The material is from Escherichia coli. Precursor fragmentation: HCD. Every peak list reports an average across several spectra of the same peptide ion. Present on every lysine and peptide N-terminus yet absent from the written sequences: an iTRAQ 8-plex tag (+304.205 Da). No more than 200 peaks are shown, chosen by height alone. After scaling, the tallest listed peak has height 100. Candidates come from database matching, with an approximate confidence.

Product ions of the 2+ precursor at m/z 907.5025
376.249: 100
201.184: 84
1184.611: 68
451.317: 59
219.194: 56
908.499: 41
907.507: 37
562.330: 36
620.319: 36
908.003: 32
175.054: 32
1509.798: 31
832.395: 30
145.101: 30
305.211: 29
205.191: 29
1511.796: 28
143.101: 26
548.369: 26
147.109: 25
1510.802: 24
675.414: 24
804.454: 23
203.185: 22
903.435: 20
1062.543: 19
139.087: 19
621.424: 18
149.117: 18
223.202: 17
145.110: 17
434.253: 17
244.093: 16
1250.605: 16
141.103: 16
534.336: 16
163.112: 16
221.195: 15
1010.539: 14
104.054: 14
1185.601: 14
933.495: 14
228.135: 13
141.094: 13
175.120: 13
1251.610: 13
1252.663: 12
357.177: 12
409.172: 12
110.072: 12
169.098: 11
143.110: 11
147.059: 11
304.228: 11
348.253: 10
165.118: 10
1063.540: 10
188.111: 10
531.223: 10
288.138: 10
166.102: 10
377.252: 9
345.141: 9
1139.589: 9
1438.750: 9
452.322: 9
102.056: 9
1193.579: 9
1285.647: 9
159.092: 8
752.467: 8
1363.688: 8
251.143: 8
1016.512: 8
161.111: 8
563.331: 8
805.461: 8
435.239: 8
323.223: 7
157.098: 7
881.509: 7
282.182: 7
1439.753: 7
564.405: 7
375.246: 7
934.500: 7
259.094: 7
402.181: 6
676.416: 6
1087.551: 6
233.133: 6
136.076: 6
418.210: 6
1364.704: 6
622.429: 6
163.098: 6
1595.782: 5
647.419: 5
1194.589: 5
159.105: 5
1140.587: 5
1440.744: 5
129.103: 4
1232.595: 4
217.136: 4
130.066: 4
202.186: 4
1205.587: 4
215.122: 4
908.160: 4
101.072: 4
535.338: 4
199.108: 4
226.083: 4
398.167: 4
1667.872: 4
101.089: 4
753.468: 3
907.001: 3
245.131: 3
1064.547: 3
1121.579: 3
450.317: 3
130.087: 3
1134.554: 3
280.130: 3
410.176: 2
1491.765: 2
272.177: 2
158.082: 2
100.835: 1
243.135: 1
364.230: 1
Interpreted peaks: 102.056 = E immonium, 104.054 = M immonium, 159.092 = W immonium, 305.211 = whole tag, 348.253 = a1, 376.249 = b1, 377.252 = b1 13C, 451.317 = y1, 452.322 = y1 13C, 534.336 = a2, 535.338 = a2 13C, 562.330 = b2, 563.331 = b2 13C, 564.405 = y2, 621.424 = y3, 622.429 = y3 13C, 647.419 = a3, 675.414 = b3, 676.416 = b3 13C, 752.467 = y4, 753.468 = y4 13C, 804.454 = b4, 805.461 = b4 13C, 881.509 = y5, 907.507 = p^2, 908.003 = p^2 13C, 908.499 = p^2 13C2, 933.495 = b5, 934.500 = b5 13C, 1010.539 = y6, 1062.543 = b6, 1063.540 = b6 13C, 1064.547 = b6 13C2, 1121.579 = y7-H2O, 1139.589 = y7, 1140.587 = y7 13C, 1193.579 = b7, 1194.589 = b7 13C, 1232.595 = b8-H2O, 1250.605 = b8, 1251.610 = b8 13C, 1252.663 = y8, 1363.688 = b9, 1364.704 = b9 13C, 1438.750 = y9, 1439.753 = y9 13C, 1440.744 = y9 13C2
Top hit: AWLEEEMGIK, high, 99%
Mods: only the fixed ones
Molecular formula: C68[13C]14H132N18[15N]2O23S
Matched intensity: 39%
Backbone bonds with an ion: 9 of 9
Source protein: UTP--glucose-1-phosphate uridylyltransferase (galU, P0AEP3)
Location: 292-301
Species: Escherichia coli
Order taken from the database: none